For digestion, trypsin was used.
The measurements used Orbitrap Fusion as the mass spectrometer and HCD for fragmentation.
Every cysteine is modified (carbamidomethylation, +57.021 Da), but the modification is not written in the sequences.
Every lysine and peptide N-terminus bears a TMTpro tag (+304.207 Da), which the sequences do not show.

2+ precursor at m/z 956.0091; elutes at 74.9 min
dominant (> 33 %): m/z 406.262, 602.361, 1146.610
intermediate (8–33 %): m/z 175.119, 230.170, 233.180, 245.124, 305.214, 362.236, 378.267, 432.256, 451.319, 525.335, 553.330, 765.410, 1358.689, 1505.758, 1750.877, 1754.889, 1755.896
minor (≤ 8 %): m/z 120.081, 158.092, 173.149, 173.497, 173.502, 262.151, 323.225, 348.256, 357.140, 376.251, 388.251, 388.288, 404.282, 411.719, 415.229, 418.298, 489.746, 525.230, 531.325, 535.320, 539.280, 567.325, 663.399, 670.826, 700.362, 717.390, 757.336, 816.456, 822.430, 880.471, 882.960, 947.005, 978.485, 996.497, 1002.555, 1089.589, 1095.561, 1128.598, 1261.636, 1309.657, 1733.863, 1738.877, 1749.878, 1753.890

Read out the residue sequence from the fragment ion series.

Precursor m/z = 956.0091, charge = 2+, neutral mass = 1910.004 Da.

Start at 19.018 (water plus a proton) and follow the y series from the C-terminus:
y1 175.119: +156.101 = R
y2 262.151: +87.032 = S
y4 432.256: +170.105 = a gap that fits A + V, or G + L/I (order open)
y5 531.325: +99.069 = V
y6 602.361: +71.036 = A
y7 717.390: +115.029 = D
y8 816.456: +99.066 = V
y? 1002.555: +186.099 = a gap that fits W, or S + V (order open)
y? 1089.589: +87.034 = S
y? 1146.610: +57.021 = G
y? 1261.636: +115.026 = D
y? 1358.689: +97.053 = P
y? 1505.758: +147.069 = F
Whole peptide (MH+) minus the last y ion: 405.25 = T with the terminal +304.21

Here is the b series, read from the N-terminus and starting from a proton (1.007):
b1 406.262: +405.255 = T with the terminal +304.21
b2 553.330: +147.068 = F
b4 765.410: +212.080 = a gap that fits D + P (order open)
b5 822.430: +57.020 = G
b7 996.497: +174.067 = tentatively S + S
b8 1095.561: +99.064 = V
b10 1309.657: +214.096 = a gap that fits D + V (order open)

Joining the ladders at b 996.497 and y 1002.555: 87.03 = S

Reading, N- to C-terminus: TFPDGSSVVDAV(170.105 Da)SR (unresolved stretches are given as masses).

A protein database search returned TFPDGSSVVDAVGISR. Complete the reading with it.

The gap of 170.105 is GI, calculated 170.106.
Total: 1910.007 Da calculated, 1910.004 Da from the precursor.

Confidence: 99%
Assignments: y1 (175.119), y2 (262.151), y4 (432.256), y5 (531.325), y6 (602.361), y7 (717.390), y8 (816.456), y10 (1002.555), y11 (1089.589), y12 (1146.610), y13 (1261.636), y14 (1358.689), y15 (1505.758), b1 (406.262), b2 (553.330), b4 (765.410), b5 (822.430), b7 (996.497), b8 (1095.561), b10 (1309.657), y1-NH3 (158.092), y2-NH3 (245.124), y4-NH3 (415.229), y7-NH3 (700.362), y12-H2O (1128.598), b2-H2O (535.320), b7-H2O (978.485), a1 (378.267), a2 (525.335), precursor-H2O^2 (947.005), int(PDGS) (357.140), F immonium (120.081), intact tag (305.214)